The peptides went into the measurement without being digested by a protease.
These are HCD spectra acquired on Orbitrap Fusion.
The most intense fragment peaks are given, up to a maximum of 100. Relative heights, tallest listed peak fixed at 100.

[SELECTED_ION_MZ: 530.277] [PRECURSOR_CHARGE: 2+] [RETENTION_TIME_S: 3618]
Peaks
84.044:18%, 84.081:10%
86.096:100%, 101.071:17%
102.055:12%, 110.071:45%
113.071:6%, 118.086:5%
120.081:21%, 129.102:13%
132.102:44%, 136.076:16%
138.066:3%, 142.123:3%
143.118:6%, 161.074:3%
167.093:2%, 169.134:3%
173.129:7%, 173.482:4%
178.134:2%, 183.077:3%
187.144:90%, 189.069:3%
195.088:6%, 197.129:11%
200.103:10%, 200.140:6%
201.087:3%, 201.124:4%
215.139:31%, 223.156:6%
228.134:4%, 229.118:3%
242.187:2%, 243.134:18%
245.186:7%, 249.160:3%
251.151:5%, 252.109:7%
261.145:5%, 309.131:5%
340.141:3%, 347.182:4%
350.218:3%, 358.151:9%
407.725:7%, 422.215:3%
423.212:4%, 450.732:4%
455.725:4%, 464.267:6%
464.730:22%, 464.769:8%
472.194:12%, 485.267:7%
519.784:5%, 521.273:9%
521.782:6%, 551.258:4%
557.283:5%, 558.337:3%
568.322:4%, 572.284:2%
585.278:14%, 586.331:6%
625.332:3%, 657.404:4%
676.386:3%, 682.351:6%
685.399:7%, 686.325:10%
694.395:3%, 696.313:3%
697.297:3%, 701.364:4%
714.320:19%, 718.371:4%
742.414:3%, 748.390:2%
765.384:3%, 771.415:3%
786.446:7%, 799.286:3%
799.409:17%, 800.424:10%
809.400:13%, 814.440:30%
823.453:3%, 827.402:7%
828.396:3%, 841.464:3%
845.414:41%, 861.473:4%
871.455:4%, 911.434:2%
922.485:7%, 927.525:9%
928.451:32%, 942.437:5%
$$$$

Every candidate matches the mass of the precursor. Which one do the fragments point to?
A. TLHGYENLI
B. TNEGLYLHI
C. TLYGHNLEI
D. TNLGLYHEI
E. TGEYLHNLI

C - TLYGHNLEI.

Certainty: firm, 99%
Marked peaks:
84.044  imm(E-H2O)
86.096  imm(L/I)
102.055  imm(E)
110.071  imm(H)
132.102  y1
136.076  imm(Y)
167.093  int(GH-CO)
187.144  a2
195.088  int(GH)
197.129  b2-H2O
200.140  int(NL-CO)
215.139  b2
228.134  int(NL)
243.134  y2-H2O
252.109  int(HN)
261.145  y2
309.131  int(GHN)
358.151  int(YGH)
422.215  int(GHNL)
423.212  y7^2+
455.725  b8-H2O^2+
464.730  b8^2+
472.194  int(YGHN)
521.273  precursor-H2O^2+
572.284  b5
625.332  y5
682.351  y6
686.325  b6
771.415  a7
799.409  b7
827.402  y7-H2O
828.396  y7-NH3
845.414  y7
911.434  b8-NH3
928.451  b8